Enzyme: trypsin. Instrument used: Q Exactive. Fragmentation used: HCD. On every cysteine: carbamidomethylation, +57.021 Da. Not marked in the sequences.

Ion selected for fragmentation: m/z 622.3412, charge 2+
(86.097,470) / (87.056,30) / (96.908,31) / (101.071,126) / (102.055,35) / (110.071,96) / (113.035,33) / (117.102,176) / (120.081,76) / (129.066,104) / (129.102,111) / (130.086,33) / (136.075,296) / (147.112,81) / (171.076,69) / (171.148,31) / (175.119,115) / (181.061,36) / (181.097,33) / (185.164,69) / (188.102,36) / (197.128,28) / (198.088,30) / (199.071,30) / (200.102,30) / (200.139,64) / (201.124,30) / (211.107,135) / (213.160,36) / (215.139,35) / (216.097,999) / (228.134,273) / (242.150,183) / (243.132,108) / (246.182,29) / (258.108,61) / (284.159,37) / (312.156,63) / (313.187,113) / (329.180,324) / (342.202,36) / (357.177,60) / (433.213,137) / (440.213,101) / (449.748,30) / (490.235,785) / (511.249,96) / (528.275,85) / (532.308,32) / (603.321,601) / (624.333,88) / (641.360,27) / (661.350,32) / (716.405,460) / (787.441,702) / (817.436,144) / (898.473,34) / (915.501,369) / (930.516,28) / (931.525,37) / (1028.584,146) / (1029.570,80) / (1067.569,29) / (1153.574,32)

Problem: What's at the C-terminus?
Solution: Arginine (R)

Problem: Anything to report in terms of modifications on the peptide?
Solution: No, none to report.

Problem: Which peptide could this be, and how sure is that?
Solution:
- TNLQALLGGSNR [99%]

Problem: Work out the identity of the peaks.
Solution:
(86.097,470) L/I immonium / (87.056,30) N immonium / (96.908,31) unknown / (101.071,126) Q immonium / (102.055,35) unknown / (110.071,96) unknown / (113.035,33) unknown / (117.102,176) unknown / (120.081,76) unknown / (129.066,104) unknown / (129.102,111) unknown / (130.086,33) unknown / (136.075,296) unknown / (147.112,81) unknown / (171.076,69) unknown / (171.148,31) unknown / (175.119,115) y1 / (181.061,36) unknown / (181.097,33) unknown / (185.164,69) unknown / (188.102,36) a2 / (197.128,28) unknown / (198.088,30) b2-H2O / (199.071,30) b2-NH3 / (200.102,30) int(QA) / (200.139,64) int(NL-CO) / (201.124,30) unknown / (211.107,135) unknown / (213.160,36) unknown / (215.139,35) unknown / (216.097,999) b2 / (228.134,273) int(NL) / (242.150,183) int(LQ) / (243.132,108) unknown / (246.182,29) unknown / (258.108,61) unknown / (284.159,37) unknown / (312.156,63) b3-NH3 / (313.187,113) int(LQA) / (329.180,324) b3 / (342.202,36) unknown / (357.177,60) unknown / (433.213,137) y4 / (440.213,101) b4-NH3 / (449.748,30) unknown / (490.235,785) y5 / (511.249,96) b5-NH3 / (528.275,85) b5 / (532.308,32) unknown / (603.321,601) y6 / (624.333,88) b6-NH3 / (641.360,27) b6 / (661.350,32) unknown / (716.405,460) y7 / (787.441,702) y8 / (817.436,144) unknown / (898.473,34) y9-NH3 / (915.501,369) y9 / (930.516,28) unknown / (931.525,37) unknown / (1028.584,146) y10 / (1029.570,80) unknown / (1067.569,29) unknown / (1153.574,32) unknown

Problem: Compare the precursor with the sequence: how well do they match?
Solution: Error in ppm: -0.2 (calculated m/z 622.3413).

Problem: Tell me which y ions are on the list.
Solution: y1, y4, y5, y6, y7, y8, y9 and y10.

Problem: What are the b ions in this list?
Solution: b2, b3, b5 and b6.

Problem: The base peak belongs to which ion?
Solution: m/z 216.097 corresponds to b2, i.e. the first 2 residues (TN), charge 1+.